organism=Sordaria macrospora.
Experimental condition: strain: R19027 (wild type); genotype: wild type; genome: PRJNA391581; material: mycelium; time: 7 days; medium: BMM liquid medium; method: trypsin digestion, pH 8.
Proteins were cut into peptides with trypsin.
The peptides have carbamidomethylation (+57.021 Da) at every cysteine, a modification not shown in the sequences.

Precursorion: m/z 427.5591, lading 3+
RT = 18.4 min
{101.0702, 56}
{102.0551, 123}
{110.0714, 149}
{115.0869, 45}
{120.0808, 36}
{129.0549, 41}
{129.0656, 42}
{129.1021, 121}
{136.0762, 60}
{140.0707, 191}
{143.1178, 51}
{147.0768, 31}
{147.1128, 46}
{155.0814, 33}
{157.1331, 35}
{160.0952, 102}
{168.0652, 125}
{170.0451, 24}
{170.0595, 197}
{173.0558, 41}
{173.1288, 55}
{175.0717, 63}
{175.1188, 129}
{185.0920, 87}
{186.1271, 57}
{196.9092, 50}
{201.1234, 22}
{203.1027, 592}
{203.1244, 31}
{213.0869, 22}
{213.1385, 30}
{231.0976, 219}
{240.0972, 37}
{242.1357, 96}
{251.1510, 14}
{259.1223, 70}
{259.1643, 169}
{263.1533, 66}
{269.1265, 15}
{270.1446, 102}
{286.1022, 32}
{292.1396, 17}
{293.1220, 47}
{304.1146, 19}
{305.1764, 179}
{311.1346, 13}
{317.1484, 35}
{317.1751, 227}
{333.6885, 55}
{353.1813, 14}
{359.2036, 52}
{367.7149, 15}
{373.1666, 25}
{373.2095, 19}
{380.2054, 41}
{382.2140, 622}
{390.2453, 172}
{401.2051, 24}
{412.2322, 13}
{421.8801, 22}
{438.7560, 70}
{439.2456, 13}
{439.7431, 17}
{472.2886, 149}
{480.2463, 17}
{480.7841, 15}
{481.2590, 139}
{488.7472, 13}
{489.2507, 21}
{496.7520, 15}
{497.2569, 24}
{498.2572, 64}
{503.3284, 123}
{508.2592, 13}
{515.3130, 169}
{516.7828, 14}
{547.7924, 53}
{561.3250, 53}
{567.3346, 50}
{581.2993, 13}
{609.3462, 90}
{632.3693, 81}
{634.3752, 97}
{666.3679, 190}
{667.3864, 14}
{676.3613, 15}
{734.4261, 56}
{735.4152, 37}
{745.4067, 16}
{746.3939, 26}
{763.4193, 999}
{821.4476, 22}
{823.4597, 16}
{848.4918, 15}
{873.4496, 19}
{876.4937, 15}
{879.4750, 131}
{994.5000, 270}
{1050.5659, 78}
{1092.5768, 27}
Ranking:
* TESSLPGHLRPS | 0.99
Formula: C54H89N17O19; Matched intensity: 49%; Backbone bonds with an ion: 8 of 11; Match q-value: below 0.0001; Protein match: Trehalose-6-phosphate phosphatase (SMACR_07606, A0A8S9A197); Stretches of unproven order: T1-E2, P11-S12
Labelled peaks:
* 102.0551 = imm(E)
* 110.0714 = imm(H)
* 147.0768 = SS-CO internal
* 155.0814 = PG internal
* 173.1288 = SL-CO internal
* 175.0717 = SS internal
* 185.0920 = y_2-H2O
* 201.1234 = SL internal
* 203.1027 = y_2
* 213.0869 = b_2-H2O
* 231.0976 = b_2
* 251.1510 = HL internal
* 286.1022 = ESS-H2O internal
* 292.1396 = PGH internal
* 304.1146 = ESS internal
* 305.1764 = y_5^2+
* 333.6885 = y_6^2+
* 359.2036 = y_3
* 373.2095 = y_7-H2O^2+
* 382.2140 = y_7^2+
* 421.8801 = precursor-NH3^3+
* 438.7560 = y_8^2+
* 472.2886 = y_4
* 516.7828 = y_10-H2O^2+
* 561.3250 = PGHLR internal
* 581.2993 = y_11-H2O^2+
* 609.3462 = y_5
* 666.3679 = y_6
* 745.4067 = y_7-H2O
* 746.3939 = y_7-NH3
* 763.4193 = y_7
* 1050.5659 = y_10